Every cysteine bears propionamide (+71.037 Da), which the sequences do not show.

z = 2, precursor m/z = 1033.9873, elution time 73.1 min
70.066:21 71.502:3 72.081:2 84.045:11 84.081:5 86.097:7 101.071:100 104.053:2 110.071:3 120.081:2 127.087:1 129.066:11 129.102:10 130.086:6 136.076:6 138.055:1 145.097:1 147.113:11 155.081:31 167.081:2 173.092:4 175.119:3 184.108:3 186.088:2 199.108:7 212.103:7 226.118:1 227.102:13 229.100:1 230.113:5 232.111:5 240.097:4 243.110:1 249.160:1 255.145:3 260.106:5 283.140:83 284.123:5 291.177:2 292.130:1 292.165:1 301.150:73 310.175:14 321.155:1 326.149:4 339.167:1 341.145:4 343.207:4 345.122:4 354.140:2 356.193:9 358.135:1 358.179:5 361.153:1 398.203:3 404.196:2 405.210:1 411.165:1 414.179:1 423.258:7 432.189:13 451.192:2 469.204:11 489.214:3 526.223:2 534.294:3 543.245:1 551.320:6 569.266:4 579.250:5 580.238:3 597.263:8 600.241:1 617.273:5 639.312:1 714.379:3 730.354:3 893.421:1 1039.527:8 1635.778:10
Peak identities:
* 70.066 = imm. P
* 84.045 = imm. E-H2O
* 84.081 = imm. K-NH3
* 86.097 = imm. L/I
* 101.071 = imm. Q
* 104.053 = imm. M
* 129.066 = internal GA
* 129.102 = y1-H2O
* 130.086 = y1-NH3
* 136.076 = imm. Y
* 145.097 = a2
* 147.113 = y1
* 155.081 = b2-H2O
* 173.092 = b2
* 186.088 = internal GQ
* 199.108 = internal PE-CO
* 212.103 = internal TQ-H2O
* 226.118 = internal GAP
* 227.102 = internal PE
* 229.100 = internal MP
* 230.113 = internal TQ
* 232.111 = internal QM-CO
* 243.110 = internal GGQ
* 260.106 = internal QM
* 283.140 = b3-H2O
* 284.123 = b3-NH3
* 292.130 = internal YQ
* 292.165 = y2-H2O
* 301.150 = b3
* 310.175 = y2
* 341.145 = internal PEGG
* 361.153 = internal TQM
* 404.196 = a4
* 405.210 = internal YQL
* 414.179 = b4-H2O
* 423.258 = y3
* 432.189 = b4
* 469.204 = internal PEGGQ
* 489.214 = internal PPMY
* 526.223 = internal PEGGQG
* 534.294 = y4-NH3
* 551.320 = y4
* 617.273 = internal PPMYQ
* 714.379 = y5
* 730.354 = internal PPMYQL
* 1039.527 = y8
* 1635.778 = y15
Match: ATQMPEGGQGAPPMYQLYK, probability 99%
Error: -0.0 ppm; Share of listed intensity explained: 85%; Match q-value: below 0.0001; Taxon: Homo sapiens; Order taken from the database: A1-T2, P5-A11, P12-M14

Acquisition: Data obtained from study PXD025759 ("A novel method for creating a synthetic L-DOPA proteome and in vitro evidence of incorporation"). Species of origin: Homo sapiens. Sample conditions: strain: SH-SY5Y; material: cell lysate tryptic digest (pooled, untreated cells); treatment: none (unconverted control digest); dose: none. The protein sample was treated with trypsin for digestion. Spectra from Q Exactive.